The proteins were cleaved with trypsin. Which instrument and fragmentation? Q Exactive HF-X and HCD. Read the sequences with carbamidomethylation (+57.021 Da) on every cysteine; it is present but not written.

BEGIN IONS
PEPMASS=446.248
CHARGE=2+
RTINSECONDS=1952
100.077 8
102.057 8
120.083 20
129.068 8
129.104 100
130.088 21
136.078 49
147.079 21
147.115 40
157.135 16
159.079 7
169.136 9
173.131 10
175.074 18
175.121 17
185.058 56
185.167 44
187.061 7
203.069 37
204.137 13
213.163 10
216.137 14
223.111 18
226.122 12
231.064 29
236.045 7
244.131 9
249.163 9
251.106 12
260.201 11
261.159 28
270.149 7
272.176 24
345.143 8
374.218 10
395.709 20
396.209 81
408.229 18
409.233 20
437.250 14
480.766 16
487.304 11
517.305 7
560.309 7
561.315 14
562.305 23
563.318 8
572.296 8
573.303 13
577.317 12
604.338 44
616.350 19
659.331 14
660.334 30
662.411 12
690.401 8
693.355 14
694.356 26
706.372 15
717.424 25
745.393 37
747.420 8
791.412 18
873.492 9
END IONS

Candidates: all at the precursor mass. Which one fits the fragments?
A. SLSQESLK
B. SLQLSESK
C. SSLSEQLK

The answer is C, SSLSEQLK. Counting the matched b and y ions gives 3 for A, 1 for B and 6 for C.

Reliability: near certain, 99%
Ion assignments: 102.057 = E immonium | 129.104 = y1-H2O | 130.088 = y1-NH3 | 147.079 = a2 | 147.115 = y1 | 175.074 = b2 | 260.201 = y2 | 270.149 = b3-H2O | 517.305 = y4 | 604.338 = y5 | 717.424 = y6
Probable co-eluting peptide: VLYSKEELAQR, 3+, precursor 445.92. Ions: 175.121 = y1 | 213.163 = b2 | 374.218 = y3 | 487.304 = y4 | 616.350 = y5 | 745.393 = y6 | 873.492 = y7